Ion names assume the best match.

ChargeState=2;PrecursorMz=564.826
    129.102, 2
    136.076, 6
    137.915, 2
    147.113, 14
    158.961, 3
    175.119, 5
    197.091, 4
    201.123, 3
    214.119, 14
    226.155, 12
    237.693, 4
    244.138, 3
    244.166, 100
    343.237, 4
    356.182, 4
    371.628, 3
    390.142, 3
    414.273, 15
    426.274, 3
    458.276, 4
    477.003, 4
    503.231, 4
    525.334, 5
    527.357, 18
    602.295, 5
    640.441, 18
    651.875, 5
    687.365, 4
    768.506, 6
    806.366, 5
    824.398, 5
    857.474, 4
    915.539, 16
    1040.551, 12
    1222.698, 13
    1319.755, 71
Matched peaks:
147.11,y1 +K
244.17,y2 +P
343.24,y3 +V
414.27,y4 +A
527.36,y5 +I
640.44,y6 +L
768.51,y7 +Q
915.54,y8 +M[Oxidation]
458.28,y8++
214.12,b2 +VN
602.30,b5 +M[Oxidation]QL
129.10,y1-H2O
226.16,y2-H2O
426.27,y8-CH4SO++
197.09,b2-NH3
503.23,int. NM[Oxidation]QL
Best hit: VNM[Oxidation]QLIAVPK - firm, 99%
Modified residues: oxidation on M3
Chemical formula: C50H89N13O14S
Calculated monoisotopic mass: 1127.6373 Da
Share of listed intensity explained: 59%
Bonds covered: 8 of 9
Source protein: Xaa-Pro aminopeptidase ApepP isoform X1 (LOC113508972, A0A7E5X445)
Observed mass: 1127.637 Da

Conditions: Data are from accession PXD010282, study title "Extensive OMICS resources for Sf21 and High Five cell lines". The study's record names Spodoptera frugiperda and Trichoplusia ni. Sample conditions: strain: High Five; material: cells; extract: tryptic peptides, high pH reversed-phase prefractionated; method: MaxQuant Andromeda peak list, HCD FTMS. enzyme=trypsin. The peak lists were processed by MaxQuant, which moves fragments of known charge to their 1+ m/z.